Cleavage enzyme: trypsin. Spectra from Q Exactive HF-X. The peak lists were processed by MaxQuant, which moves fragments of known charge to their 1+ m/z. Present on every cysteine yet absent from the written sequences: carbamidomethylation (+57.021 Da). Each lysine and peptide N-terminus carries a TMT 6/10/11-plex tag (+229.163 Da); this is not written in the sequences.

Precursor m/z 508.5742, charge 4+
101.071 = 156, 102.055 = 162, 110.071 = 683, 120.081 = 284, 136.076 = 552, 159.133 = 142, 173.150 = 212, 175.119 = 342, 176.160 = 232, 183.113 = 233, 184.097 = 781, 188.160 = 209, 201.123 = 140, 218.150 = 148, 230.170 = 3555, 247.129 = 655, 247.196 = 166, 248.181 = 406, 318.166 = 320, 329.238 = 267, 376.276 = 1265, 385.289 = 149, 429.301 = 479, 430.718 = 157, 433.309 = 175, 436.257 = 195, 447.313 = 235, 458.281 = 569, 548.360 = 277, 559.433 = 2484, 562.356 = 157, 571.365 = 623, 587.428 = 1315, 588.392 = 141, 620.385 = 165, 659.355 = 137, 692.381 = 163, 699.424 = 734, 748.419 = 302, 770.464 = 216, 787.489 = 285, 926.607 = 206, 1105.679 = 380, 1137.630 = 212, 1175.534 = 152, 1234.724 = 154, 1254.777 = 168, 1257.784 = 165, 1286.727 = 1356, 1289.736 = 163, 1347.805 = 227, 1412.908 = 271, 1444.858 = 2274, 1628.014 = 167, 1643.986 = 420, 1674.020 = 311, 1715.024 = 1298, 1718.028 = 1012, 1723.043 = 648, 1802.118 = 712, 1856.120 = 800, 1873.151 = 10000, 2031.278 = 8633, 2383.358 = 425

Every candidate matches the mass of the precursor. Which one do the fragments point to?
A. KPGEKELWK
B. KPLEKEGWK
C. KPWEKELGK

B. Matched b and y ions by option: 5 for A, 10 for B and 4 for C.

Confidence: 99%
Identified fragments:
y1 376.276
y2 562.356
y4 748.419
y5 1105.679
y6 1234.724
y7 1347.805
y8 1444.858
b1 587.428
b4 926.607
b6 1412.908
a1 559.433
parent 2031.278
imm E 102.055
tag ion 230.170